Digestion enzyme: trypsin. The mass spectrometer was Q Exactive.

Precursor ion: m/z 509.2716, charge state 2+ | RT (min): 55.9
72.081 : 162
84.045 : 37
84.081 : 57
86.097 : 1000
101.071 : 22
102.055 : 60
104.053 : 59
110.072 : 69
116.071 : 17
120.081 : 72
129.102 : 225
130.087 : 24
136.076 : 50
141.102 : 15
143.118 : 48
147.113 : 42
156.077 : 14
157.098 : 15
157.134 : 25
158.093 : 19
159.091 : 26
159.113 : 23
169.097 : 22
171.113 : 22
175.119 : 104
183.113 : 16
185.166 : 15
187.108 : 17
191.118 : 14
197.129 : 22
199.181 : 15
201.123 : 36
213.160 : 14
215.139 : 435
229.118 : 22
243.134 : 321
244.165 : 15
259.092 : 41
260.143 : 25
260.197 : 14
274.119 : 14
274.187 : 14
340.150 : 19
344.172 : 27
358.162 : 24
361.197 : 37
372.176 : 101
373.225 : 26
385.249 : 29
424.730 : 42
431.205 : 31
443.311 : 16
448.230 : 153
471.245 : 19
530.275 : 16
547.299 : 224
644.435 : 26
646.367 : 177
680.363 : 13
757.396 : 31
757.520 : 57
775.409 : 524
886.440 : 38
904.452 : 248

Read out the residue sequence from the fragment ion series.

The precursor m/z of 509.2716 at charge 2+ translates to a neutral mass of 1016.529 Da.

y series from the C-terminal end, starting value H2O + H+ (19.018):
y1 175.119: +156.101 = R
y2 361.197: +186.078 = W
y3 448.230: +87.033 = S
y4 547.299: +99.069 = V
y5 646.367: +99.068 = V
y6 775.409: +129.042 = E
y7 904.452: +129.043 = E
From the end of the y ladder to the whole peptide (MH+): 113.08 = L/I

The b series goes from the N-terminus, and its starting value is a proton (1.007):
b2 243.134: +242.127 = a gap that may be E + L/I, or K + N (this step gives no order)
b3 372.176: +129.042 = E
b4 471.245: +99.069 = V

The peptide comes out as IEEVVSWR, calculated mass 1016.529 Da. The masses do not tell L from I, so that choice is not read from the ladders.

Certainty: confident
Peak assignments: [(72.081, "imm V"), (84.045, "imm E-H2O"), (86.097, "imm L/I"), (102.055, "imm E"), (158.093, "y1-NH3+"), (159.091, "imm W"), (159.113, "VS-CO internal"), (169.097, "VS-H2O internal"), (175.119, "y1+"), (187.108, "VS internal"), (201.123, "EV-CO internal"), (215.139, "a2+"), (229.118, "EV internal"), (243.134, "b2+"), (259.092, "EE internal"), (274.119, "SW internal"), (340.150, "EEV-H2O internal"), (344.172, "y2-NH3+"), (358.162, "EEV internal"), (361.197, "y2+"), (372.176, "b3+"), (431.205, "y3-NH3+"), (448.230, "y3+"), (471.245, "b4+"), (530.275, "y4-NH3+"), (547.299, "y4+"), (646.367, "y5+"), (757.396, "y6-H2O+"), (775.409, "y6+"), (886.440, "y7-H2O+"), (904.452, "y7+")]